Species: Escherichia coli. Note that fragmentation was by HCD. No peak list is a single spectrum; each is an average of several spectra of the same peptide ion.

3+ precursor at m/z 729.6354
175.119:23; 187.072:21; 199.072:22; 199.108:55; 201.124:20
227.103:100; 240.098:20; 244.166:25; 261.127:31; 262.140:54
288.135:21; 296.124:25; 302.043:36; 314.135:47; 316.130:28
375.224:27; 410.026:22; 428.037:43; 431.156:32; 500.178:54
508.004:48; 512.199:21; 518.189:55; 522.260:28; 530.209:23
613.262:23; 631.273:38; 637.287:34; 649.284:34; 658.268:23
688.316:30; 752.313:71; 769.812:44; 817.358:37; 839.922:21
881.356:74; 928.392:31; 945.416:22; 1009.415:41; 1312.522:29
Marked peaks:
* 262.140 = y2
* 375.224 = y3
* 522.260 = y4
* 637.287 = y5
* 752.313 = y6
* 881.356 = y7
* 1009.415 = y8
* 1312.522 = y11
* 769.812 = y13^2
* 187.072 = b2
* 649.284 = b6
* 688.316 = y6-CH4SO
* 817.358 = y7-CH4SO
* 945.416 = y8-CH4SO
* 316.130 = b3-H2O
* 431.156 = b4-H2O
* 518.189 = b5-H2O
* 631.273 = b6-H2O
* 199.108 = internal PE-CO
* 201.124 = internal SL
* 227.103 = internal PE
* 261.127 = internal M(ox)L
* 296.124 = internal PES-H2O
* 314.135 = internal PES
* 530.209 = internal PESSE
* 658.268 = internal PESSEQ
Possible sequences:
1. EGFDSLPESSEQEDDM(ox)LDK, very strong
Modifications: oxidation on M16 | Theoretical neutral mass: 2185.8845 Da | Matched intensity: 71% | Taxon: Escherichia coli | Residues whose order the peaks leave open: E1-G2, F3-L6, P7-E8, S9-E11, D18-K19